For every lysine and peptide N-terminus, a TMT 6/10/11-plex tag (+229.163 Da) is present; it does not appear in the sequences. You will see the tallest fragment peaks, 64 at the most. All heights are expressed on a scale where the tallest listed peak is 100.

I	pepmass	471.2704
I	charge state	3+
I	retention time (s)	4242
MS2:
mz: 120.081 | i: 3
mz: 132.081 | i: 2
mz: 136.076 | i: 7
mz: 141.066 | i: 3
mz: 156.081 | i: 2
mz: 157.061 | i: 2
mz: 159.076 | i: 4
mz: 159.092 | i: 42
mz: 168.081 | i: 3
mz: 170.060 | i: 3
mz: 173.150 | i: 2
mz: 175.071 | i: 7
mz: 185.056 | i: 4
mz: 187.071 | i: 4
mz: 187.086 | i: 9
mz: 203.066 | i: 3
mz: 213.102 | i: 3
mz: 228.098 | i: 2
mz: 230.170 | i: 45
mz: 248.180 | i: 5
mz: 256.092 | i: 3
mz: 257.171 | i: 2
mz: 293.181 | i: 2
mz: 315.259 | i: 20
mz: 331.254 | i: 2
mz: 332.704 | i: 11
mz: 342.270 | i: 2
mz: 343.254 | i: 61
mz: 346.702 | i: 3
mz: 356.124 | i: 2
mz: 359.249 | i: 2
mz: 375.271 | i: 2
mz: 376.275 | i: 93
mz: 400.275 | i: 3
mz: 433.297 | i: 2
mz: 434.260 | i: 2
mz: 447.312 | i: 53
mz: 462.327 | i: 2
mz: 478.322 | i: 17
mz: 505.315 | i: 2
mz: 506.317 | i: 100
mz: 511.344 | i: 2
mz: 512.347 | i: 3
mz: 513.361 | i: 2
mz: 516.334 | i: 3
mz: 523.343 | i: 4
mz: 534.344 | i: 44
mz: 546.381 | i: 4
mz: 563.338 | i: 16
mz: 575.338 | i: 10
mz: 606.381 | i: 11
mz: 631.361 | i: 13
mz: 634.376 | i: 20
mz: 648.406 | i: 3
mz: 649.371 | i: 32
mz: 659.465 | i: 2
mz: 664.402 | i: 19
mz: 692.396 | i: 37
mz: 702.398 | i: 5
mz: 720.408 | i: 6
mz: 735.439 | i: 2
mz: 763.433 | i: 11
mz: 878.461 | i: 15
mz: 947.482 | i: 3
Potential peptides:
  LYWADSAK (confidence 0.99)
Mods: only the fixed ones
Chemical formula: C61[13C]8H104N12[15N]2O17
Theoretical neutral mass: 1410.7913 Da
Error: -1.4 ppm
Explained intensity: 81%
Backbone bonds with an ion: 7 of 7
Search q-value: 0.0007
Source protein: Nidogen (Ndg, A1Z877)
Position in protein: 1129-1136
Interpreted peaks: 506.317 (b(2)), 376.275 (y(1)), 343.254 (b(1)), 447.312 (y(2)), 230.170 (intact tag), 534.344 (y(3)), 159.092 (immonium W), 692.396 (b(3)), 649.371 (y(4)), 315.259 (a(1)), 664.402 (a(3)), 478.322 (a(2)), 878.461 (b(5)), 631.361 (y(4)-H2O), 763.433 (b(4)), 175.071 (int DS-CO), 136.076 (immonium Y), 720.408 (y(5)), 702.398 (y(5)-H2O), 187.071 (int AD), 185.056 (int DS-H2O), 159.076 (int SA), 141.066 (int SA-H2O), 203.066 (int DS), 516.334 (y(3)-H2O), 947.482 (b(6)-H2O), 735.439 (a(4)), 359.249 (y(1)-NH3)

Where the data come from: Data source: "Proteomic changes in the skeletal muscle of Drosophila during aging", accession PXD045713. The sample was taken from Drosophila melanogaster. Sample conditions: run type: fraction series; strain: w1118; material: thorax (skeletal muscle), male; mixed conditions: age 1 week and 8 weeks; fraction: 7. The enzyme used for digestion was trypsin. MS/MS on Orbitrap Fusion, fragmentation by HCD.